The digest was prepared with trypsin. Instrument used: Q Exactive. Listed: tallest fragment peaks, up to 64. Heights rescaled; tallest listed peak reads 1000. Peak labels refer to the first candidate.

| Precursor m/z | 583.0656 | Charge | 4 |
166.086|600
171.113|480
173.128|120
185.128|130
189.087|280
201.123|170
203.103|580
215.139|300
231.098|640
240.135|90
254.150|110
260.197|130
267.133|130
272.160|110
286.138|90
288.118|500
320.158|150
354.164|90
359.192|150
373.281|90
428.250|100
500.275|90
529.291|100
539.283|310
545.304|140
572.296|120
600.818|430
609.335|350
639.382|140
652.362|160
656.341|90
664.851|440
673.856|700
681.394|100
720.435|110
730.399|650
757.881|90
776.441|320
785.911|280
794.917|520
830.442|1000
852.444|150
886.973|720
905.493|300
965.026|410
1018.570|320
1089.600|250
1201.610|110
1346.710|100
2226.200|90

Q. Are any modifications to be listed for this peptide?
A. None to report.

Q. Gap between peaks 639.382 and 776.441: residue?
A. That is a gap of 137.059, so it matches histidine (H) (residue mass 137.059).

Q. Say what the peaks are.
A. [(260.197, "y2+"), (373.281, "y3+"), (639.382, "y5+"), (776.441, "y6+"), (905.493, "y7+"), (1018.570, "y8+"), (1089.600, "y9+"), (545.304, "y9++"), (609.335, "y10++"), (1346.710, "y11+"), (673.856, "y11++"), (730.399, "y12++"), (794.917, "y13++"), (830.442, "y14++"), (886.973, "y15++"), (965.026, "y17++"), (171.113, "b2+"), (272.160, "b3+"), (600.818, "y10-NH3++"), (664.851, "y11-H2O++"), (785.911, "y13-H2O++"), (254.150, "b3-H2O+"), (539.283, "b6-H2O+"), (652.362, "b7-H2O+"), (852.444, "b9-H2O+"), (185.128, "internal LA"), (203.103, "internal TE-CO"), (215.139, "internal LT"), (231.098, "internal TE"), (286.138, "internal EGV"), (288.118, "internal TEG")]

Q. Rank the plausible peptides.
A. GLTEGVLAEIEQALEHHELIK (high)